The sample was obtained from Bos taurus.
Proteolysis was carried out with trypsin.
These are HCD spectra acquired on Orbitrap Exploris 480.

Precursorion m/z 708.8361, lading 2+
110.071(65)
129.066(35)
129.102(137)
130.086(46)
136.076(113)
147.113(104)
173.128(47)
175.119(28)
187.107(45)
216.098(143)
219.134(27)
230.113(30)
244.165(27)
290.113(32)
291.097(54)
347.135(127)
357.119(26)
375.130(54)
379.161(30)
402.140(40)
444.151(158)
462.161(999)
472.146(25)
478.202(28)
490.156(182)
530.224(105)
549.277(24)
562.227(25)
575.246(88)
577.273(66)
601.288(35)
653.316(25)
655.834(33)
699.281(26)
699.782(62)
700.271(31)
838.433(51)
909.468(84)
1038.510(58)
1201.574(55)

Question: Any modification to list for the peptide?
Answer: None to report.

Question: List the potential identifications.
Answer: TNYEAGKEDYVK
Match confidence: confident

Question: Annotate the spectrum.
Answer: 129.102 = y1-H2O, 130.086 = y1-NH3, 136.076 = immonium Y, 147.113 = y1, 216.098 = b2, 379.161 = b3, 601.288 = y10(2+), 653.316 = y5, 838.433 = y7, 909.468 = y8, 1038.510 = y9, 1201.574 = y10